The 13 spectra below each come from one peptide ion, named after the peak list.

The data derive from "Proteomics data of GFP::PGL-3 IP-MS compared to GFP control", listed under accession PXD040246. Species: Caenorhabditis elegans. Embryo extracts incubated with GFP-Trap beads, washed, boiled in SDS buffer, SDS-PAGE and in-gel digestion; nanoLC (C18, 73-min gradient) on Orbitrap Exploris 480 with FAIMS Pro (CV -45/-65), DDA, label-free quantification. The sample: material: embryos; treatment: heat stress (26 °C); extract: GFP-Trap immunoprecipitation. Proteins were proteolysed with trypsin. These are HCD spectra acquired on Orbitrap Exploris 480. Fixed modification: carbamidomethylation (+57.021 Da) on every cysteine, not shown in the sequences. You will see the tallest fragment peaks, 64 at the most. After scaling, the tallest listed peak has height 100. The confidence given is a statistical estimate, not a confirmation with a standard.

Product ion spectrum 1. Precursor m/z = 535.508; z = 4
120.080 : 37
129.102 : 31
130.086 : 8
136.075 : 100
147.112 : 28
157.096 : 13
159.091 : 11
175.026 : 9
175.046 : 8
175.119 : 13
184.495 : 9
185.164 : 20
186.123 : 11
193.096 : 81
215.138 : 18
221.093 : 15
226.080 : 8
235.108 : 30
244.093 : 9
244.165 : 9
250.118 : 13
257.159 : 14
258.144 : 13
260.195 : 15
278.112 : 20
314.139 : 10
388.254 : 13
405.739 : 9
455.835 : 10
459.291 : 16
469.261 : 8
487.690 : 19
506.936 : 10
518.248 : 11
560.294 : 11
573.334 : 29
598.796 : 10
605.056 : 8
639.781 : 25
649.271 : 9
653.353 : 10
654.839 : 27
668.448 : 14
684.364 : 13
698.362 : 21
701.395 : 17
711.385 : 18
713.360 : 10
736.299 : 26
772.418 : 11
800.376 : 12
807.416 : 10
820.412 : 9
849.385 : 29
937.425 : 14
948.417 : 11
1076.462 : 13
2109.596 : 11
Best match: GYGFVHFETEEAAQNAIQK (confidence 99%)
Ions assigned: [(120.080, "F immonium"), (129.102, "y_1-H2O"), (130.086, "y_1-NH3"), (136.075, "Y immonium"), (147.112, "y_1"), (193.096, "a_2"), (221.093, "b_2"), (250.118, "a_3"), (257.159, "y_2-H2O"), (258.144, "y_2-NH3"), (278.112, "b_3"), (388.254, "y_3"), (459.291, "y_4"), (573.334, "y_5"), (639.781, "b_11-H2O++"), (684.364, "y_6-NH3"), (701.395, "y_6"), (772.418, "y_7"), (937.425, "b_8")]

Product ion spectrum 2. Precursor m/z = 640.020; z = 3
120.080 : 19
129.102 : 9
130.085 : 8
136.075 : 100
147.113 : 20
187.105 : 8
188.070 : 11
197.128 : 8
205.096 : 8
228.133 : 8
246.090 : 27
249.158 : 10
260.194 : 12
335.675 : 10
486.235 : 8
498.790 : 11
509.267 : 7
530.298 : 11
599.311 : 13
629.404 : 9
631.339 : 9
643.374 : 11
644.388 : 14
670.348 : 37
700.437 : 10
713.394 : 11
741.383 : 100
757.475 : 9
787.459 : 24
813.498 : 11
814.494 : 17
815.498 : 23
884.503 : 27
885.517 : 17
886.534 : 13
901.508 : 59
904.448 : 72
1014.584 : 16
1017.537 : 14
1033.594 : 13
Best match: RAEELAAYLNSAQQLLK (confidence 99%)
Ions assigned: [(129.102, "y_1-H2O"), (130.085, "y_1-NH3"), (136.075, "Y immonium"), (147.113, "y_1"), (228.133, "LN internal"), (260.194, "y_2"), (335.675, "b_6++"), (486.235, "b_4"), (498.790, "y_9-H2O++"), (509.267, "b_9++"), (599.311, "b_5"), (629.404, "y_5"), (670.348, "b_6"), (700.437, "y_6"), (713.394, "a_7"), (741.383, "b_7"), (787.459, "y_7"), (901.508, "y_8"), (904.448, "b_8"), (1014.584, "y_9"), (1017.537, "b_9")]

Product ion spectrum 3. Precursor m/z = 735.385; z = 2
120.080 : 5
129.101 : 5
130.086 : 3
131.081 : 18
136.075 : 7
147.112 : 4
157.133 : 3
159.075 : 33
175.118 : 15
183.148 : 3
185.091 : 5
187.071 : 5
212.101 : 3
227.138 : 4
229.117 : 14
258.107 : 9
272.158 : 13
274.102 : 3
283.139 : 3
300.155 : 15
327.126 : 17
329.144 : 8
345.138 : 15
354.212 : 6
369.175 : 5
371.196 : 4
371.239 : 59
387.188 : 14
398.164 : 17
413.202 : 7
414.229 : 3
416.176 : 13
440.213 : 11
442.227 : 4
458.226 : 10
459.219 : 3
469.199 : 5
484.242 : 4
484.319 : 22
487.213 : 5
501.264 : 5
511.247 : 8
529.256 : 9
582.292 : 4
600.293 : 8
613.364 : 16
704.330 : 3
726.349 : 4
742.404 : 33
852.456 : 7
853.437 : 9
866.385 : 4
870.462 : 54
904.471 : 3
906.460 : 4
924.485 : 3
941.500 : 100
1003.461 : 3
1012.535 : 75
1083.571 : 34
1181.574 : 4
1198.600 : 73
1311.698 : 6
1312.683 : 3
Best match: SAIDAAAQEELPVR (confidence 99%)
Ions assigned: [(131.081, "a_2"), (159.075, "b_2"), (175.118, "y_1"), (187.071, "DA internal"), (229.117, "ID internal"), (258.107, "QE internal"), (272.158, "b_3"), (300.155, "AID internal"), (329.144, "AQE internal"), (354.212, "y_3-NH3"), (369.175, "b_4-H2O"), (371.239, "y_3"), (387.188, "b_4"), (440.213, "b_5-H2O"), (458.226, "b_5"), (484.319, "y_4"), (501.264, "a_6"), (511.247, "b_6-H2O"), (529.256, "b_6"), (582.292, "b_7-H2O"), (600.293, "b_7"), (613.364, "y_5"), (742.404, "y_6"), (852.456, "y_7-H2O"), (853.437, "y_7-NH3"), (870.462, "y_7"), (941.500, "y_8"), (1012.535, "y_9"), (1083.571, "y_10"), (1181.574, "y_11-NH3"), (1198.600, "y_11")]

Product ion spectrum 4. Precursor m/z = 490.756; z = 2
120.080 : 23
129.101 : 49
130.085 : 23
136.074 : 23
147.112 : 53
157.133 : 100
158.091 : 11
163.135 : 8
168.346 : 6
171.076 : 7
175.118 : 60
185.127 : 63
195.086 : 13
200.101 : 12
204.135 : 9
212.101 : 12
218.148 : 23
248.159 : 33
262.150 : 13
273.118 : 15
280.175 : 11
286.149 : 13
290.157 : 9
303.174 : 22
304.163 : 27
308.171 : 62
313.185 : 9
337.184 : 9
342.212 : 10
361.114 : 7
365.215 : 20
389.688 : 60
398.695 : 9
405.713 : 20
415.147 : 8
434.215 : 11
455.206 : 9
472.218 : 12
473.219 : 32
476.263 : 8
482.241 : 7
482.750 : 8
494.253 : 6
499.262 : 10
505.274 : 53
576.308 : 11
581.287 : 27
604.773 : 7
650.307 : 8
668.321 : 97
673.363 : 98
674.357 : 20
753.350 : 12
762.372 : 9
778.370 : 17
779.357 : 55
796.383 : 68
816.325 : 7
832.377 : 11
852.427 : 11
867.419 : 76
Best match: LAQSSEFAK (confidence 99%)
Ions assigned: [(120.080, "F immonium"), (129.101, "y_1-H2O"), (130.085, "y_1-NH3"), (147.112, "y_1"), (157.133, "a_2"), (185.127, "b_2"), (200.101, "AQ internal"), (218.148, "y_2"), (313.185, "b_3"), (365.215, "y_3"), (389.688, "y_7-H2O++"), (398.695, "y_7++"), (434.215, "y_8++"), (482.241, "prec-NH3++"), (494.253, "y_4"), (581.287, "y_5"), (650.307, "y_6-H2O"), (668.321, "y_6"), (778.370, "y_7-H2O"), (779.357, "y_7-NH3"), (796.383, "y_7"), (867.419, "y_8")]

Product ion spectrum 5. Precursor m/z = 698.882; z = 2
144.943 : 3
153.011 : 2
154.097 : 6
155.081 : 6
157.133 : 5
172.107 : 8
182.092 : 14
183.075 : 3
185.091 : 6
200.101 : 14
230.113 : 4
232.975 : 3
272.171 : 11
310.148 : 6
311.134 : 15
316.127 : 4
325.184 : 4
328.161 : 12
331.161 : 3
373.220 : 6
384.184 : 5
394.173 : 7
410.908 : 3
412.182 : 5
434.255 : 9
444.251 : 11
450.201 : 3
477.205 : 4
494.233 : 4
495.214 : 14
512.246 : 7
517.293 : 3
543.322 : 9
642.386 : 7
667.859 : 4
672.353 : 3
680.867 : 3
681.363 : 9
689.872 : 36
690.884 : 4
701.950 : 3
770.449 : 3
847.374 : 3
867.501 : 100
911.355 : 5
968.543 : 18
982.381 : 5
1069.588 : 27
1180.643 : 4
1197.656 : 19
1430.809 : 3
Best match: QAQTTPQVVATPR (confidence 99%)
Ions assigned: [(172.107, "a_2"), (182.092, "b_2-H2O"), (183.075, "b_2-NH3"), (200.101, "b_2"), (230.113, "QT internal"), (272.171, "y_2"), (310.148, "b_3-H2O"), (311.134, "b_3-NH3"), (325.184, "PQV internal"), (328.161, "b_3"), (331.161, "QTT internal"), (373.220, "y_3"), (412.182, "b_4-NH3"), (434.255, "y_8++"), (444.251, "y_4"), (512.246, "b_5-H2O"), (543.322, "y_5"), (642.386, "y_6"), (689.872, "prec-H2O++"), (770.449, "y_7"), (867.501, "y_8"), (968.543, "y_9"), (1069.588, "y_10"), (1180.643, "y_11-NH3"), (1197.656, "y_11")]

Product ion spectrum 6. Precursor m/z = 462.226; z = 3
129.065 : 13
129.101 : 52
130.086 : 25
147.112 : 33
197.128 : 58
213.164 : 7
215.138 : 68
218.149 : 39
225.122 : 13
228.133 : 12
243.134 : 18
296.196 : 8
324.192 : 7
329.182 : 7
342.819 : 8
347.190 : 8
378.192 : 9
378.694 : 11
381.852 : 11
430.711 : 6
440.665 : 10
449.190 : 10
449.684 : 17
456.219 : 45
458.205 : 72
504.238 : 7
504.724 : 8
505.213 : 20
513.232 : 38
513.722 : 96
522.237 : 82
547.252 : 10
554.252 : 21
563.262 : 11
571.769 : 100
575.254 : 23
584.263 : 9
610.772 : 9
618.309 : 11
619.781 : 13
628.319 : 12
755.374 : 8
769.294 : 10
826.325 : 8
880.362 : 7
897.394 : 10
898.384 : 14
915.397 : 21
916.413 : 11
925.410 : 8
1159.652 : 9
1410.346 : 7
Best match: ELVQCHRDEAK (confidence 99%)
Ions assigned: [(129.101, "y_1-H2O"), (130.086, "y_1-NH3"), (147.112, "y_1"), (215.138, "a_2"), (218.149, "y_2"), (225.122, "b_2-H2O"), (228.133, "VQ internal"), (243.134, "b_2"), (324.192, "b_3-H2O"), (329.182, "y_3-H2O"), (347.190, "y_3"), (378.192, "y_6++"), (449.684, "y_7-NH3++"), (456.219, "prec-H2O+++"), (458.205, "y_7++"), (513.232, "y_8-H2O++"), (513.722, "y_8-NH3++"), (522.237, "y_8++"), (563.262, "y_9-NH3++"), (571.769, "y_9++"), (575.254, "b_9-H2O++"), (584.263, "b_9++"), (610.772, "b_10-H2O++"), (618.309, "y_5"), (619.781, "b_10++"), (628.319, "y_10++"), (755.374, "y_6"), (897.394, "y_7-H2O"), (898.384, "y_7-NH3"), (915.397, "y_7")]

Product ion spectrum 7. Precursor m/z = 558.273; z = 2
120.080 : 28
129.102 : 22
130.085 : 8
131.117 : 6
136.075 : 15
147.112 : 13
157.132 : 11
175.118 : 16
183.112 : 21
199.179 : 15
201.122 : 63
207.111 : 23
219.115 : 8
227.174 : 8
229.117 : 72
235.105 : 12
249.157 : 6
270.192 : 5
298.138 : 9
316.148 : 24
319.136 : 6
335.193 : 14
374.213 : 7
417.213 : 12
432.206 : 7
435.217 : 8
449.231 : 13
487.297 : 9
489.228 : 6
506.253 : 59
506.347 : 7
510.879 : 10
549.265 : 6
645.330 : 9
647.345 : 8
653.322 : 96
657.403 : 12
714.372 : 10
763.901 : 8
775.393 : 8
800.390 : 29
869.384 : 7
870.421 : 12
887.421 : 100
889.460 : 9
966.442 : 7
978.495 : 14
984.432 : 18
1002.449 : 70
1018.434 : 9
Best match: IDSFFGNSTK (confidence 99%)
Ions assigned: [(120.080, "F immonium"), (129.102, "y_1-H2O"), (130.085, "y_1-NH3"), (147.112, "y_1"), (201.122, "a_2"), (207.111, "SF-CO internal"), (229.117, "b_2"), (235.105, "SF internal"), (298.138, "b_3-H2O"), (316.148, "b_3"), (319.136, "FGN internal"), (335.193, "y_3"), (432.206, "y_4-NH3"), (449.231, "y_4"), (489.228, "y_5-NH3"), (506.253, "y_5"), (549.265, "prec-H2O++"), (653.322, "y_6"), (800.390, "y_7"), (887.421, "y_8"), (984.432, "y_9-H2O"), (1002.449, "y_9")]

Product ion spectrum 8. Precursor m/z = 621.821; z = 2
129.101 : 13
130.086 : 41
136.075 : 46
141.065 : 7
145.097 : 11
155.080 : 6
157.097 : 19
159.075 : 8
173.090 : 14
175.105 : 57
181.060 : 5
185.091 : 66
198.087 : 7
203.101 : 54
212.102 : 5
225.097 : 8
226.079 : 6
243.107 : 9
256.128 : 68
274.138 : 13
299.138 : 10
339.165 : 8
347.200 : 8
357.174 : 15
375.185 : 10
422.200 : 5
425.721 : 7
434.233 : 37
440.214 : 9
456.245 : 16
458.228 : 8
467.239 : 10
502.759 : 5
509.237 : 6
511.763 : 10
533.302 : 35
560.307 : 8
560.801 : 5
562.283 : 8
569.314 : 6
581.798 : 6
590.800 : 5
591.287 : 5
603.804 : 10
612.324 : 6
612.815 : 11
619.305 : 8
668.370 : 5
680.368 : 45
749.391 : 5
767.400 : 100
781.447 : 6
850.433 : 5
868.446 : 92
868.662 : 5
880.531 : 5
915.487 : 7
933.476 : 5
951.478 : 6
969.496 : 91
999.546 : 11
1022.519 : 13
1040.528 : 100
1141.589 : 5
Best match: TTATTSFVSTAR (confidence 99%)
Ions assigned: [(145.097, "TA-CO internal"), (155.080, "TA-H2O internal"), (173.090, "TA internal"), (175.105, "a_2"), (185.091, "b_2-H2O"), (203.101, "b_2"), (256.128, "b_3-H2O"), (274.138, "b_3"), (347.200, "y_3"), (357.174, "b_4-H2O"), (375.185, "b_4"), (425.721, "y_8-H2O++"), (434.233, "y_4"), (511.763, "y_10-H2O++"), (533.302, "y_5"), (562.283, "y_11-H2O++"), (612.815, "prec-H2O++"), (680.368, "y_6"), (749.391, "y_7-H2O"), (767.400, "y_7"), (850.433, "y_8-H2O"), (868.446, "y_8"), (951.478, "y_9-H2O"), (969.496, "y_9"), (1022.519, "y_10-H2O"), (1040.528, "y_10")]

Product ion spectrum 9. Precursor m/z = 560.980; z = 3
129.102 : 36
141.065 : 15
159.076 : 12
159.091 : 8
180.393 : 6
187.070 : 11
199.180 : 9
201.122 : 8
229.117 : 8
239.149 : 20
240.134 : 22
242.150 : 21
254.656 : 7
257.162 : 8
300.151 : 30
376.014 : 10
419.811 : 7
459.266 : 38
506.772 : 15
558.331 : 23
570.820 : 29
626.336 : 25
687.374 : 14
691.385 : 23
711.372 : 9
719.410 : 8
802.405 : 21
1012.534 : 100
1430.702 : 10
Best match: ADILQKPIDEVGNIR (confidence 99%)
Ions assigned: [(159.076, "a_2"), (187.070, "b_2"), (201.122, "DI-CO internal"), (229.117, "DI internal"), (242.150, "LQ internal"), (300.151, "b_3"), (459.266, "y_4"), (506.772, "y_9++"), (558.331, "y_5"), (570.820, "y_10++"), (626.336, "y_11-NH3++"), (687.374, "y_6"), (691.385, "y_12++"), (802.405, "y_7"), (1012.534, "y_9")]

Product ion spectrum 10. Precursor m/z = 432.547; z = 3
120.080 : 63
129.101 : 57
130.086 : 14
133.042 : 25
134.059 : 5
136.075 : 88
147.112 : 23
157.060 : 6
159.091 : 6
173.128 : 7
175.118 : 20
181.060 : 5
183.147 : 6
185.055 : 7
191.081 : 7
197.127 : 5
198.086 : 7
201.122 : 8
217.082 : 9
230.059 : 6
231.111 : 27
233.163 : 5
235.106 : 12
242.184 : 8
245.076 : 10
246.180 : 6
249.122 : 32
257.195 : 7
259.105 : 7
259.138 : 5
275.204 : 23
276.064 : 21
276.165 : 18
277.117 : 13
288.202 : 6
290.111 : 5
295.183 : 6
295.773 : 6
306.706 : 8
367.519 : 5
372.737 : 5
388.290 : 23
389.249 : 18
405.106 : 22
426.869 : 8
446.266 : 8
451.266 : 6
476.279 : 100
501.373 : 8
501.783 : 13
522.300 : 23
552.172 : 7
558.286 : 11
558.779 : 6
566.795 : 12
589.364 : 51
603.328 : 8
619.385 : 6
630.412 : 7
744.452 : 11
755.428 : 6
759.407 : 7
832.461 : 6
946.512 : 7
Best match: CDEFNELLKK (confidence 99%)
Ions assigned: [(120.080, "F immonium"), (129.101, "y_1-H2O"), (130.086, "y_1-NH3"), (133.042, "a_1"), (147.112, "y_1"), (257.195, "y_2-H2O"), (275.204, "y_2"), (276.064, "b_2"), (306.706, "y_5-H2O++"), (372.737, "y_6++"), (388.290, "y_3"), (405.106, "b_3"), (426.869, "prec-NH3+++"), (446.266, "y_7++"), (501.373, "y_4"), (501.783, "y_8-H2O++"), (552.172, "b_4"), (630.412, "y_5"), (744.452, "y_6")]

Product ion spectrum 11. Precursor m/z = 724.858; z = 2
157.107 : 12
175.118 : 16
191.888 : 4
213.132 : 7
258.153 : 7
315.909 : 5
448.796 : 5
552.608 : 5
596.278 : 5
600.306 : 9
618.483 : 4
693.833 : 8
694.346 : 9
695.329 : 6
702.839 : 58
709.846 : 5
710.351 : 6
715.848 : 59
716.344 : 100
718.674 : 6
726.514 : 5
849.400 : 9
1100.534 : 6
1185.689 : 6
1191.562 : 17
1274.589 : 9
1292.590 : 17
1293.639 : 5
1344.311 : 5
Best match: RTPSGTPQSSTSSR (confidence 90%)
Ions assigned: [(157.107, "y_1-H2O"), (175.118, "y_1"), (258.153, "b_2"), (596.278, "y_12++"), (600.306, "b_6"), (715.848, "prec-H2O++"), (716.344, "prec-NH3++"), (849.400, "y_8"), (1100.534, "b_11"), (1191.562, "y_12"), (1274.589, "b_13"), (1292.590, "y_13")]

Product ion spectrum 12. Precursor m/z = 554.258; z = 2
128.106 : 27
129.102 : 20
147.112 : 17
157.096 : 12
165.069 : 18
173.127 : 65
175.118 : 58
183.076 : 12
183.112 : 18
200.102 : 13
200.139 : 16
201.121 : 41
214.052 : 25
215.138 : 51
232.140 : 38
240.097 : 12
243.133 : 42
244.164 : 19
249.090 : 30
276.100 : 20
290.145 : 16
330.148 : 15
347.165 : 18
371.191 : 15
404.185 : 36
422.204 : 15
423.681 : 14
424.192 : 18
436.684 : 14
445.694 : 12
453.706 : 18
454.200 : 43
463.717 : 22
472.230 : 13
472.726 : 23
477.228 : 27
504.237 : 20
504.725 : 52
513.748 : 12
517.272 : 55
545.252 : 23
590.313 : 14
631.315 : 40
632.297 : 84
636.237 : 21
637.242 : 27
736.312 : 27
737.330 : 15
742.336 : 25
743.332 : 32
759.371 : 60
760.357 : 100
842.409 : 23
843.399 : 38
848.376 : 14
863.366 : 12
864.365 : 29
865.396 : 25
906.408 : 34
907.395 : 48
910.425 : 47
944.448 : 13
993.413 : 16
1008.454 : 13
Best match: KEMSDLNDR (confidence 98%)
Ions assigned: [(175.118, "y_1"), (290.145, "y_2"), (404.185, "y_3"), (517.272, "y_4"), (545.252, "prec-H2O++"), (632.297, "y_5")]

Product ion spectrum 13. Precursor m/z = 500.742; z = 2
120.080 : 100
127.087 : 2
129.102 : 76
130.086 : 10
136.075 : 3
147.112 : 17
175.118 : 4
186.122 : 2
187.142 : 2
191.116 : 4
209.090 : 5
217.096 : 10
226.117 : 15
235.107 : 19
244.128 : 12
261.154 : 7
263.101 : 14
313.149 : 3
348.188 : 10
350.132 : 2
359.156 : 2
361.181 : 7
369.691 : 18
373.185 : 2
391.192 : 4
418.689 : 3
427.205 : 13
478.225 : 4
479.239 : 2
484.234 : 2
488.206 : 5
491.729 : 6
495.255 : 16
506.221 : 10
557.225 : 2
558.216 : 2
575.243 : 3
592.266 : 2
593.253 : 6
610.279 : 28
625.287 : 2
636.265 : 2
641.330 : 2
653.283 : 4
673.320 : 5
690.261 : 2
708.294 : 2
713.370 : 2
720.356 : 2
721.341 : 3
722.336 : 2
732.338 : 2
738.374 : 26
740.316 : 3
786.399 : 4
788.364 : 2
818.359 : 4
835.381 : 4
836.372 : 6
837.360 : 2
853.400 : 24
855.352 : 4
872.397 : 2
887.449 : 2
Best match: FDKDFSNK (confidence 99%)
Ions assigned: [(120.080, "F immonium"), (129.102, "y_1-H2O"), (130.086, "y_1-NH3"), (147.112, "y_1"), (235.107, "a_2"), (244.128, "y_2-NH3"), (261.154, "y_2"), (263.101, "b_2"), (348.188, "y_3"), (350.132, "DFS internal"), (359.156, "DKD internal"), (361.181, "y_6-NH3++"), (369.691, "y_6++"), (373.185, "b_3-H2O"), (391.192, "b_3"), (418.689, "y_7-NH3++"), (427.205, "y_7++"), (478.225, "y_4-NH3"), (488.206, "b_4-H2O"), (491.729, "prec-H2O++"), (495.255, "y_4"), (506.221, "b_4"), (592.266, "y_5-H2O"), (593.253, "y_5-NH3"), (610.279, "y_5"), (636.265, "b_5-NH3"), (653.283, "b_5"), (721.341, "y_6-NH3"), (738.374, "y_6"), (740.316, "b_6"), (836.372, "y_7-NH3"), (853.400, "y_7")]